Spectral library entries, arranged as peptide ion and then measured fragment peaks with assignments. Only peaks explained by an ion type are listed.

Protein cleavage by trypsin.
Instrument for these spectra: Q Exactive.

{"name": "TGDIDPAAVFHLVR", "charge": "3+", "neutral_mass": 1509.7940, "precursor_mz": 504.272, "mass": [131.08,141.10,159.08,169.10,175.12,201.12,213.09,229.12,240.13,274.10,284.12,355.16,524.33,671.40,770.47,841.50,912.54,1009.59], "I": [31.2,18.1,47.8,42.3,68.8,82.2,6.9,13.8,39.3,100.0,16.5,23.7,48.8,99.3,53.6,79.4,55.7,73.0], "ion": ["a2","internal PA-CO","b2","internal PA","y1","internal DI-CO","internal DP","internal DI","internal PAA","b3","internal DPA","internal DPAA","y4","y5","y6","y7","y8","y9"]}
Est. probability: 0.99

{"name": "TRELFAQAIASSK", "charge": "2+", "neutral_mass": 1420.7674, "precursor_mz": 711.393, "mass": [130.09,147.11,215.14,234.14,243.13,321.18,392.21,423.73,459.24,702.39,846.44,917.48,1002.57,1030.57,1101.60,1188.63], "I": [35.1,44.1,27.5,41.1,15.8,58.6,50.4,6.6,30.2,14.6,40.5,100.0,34.8,42.9,36.2,14.9], "ion": ["y1-NH3","y1","internal EL-CO","y2","internal EL","y3","y4","b7^2+","b8^2+","precursor-H2O^2+","b7","b8","a9","b9","b10","b11"]}
Est. probability: 0.99

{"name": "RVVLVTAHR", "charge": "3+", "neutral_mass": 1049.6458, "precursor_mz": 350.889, "mass": [175.12,256.18,312.18,327.25,355.24,383.21,440.33,468.33,484.26,539.40,567.40,583.33], "I": [43.0,6.9,15.7,11.4,53.0,29.5,45.8,100.0,80.1,10.8,10.9,14.0], "ion": ["y1","b2","y2","a3","b3","y3","a4","b4","y4","a5","b5","y5"]}
Est. probability: 0.99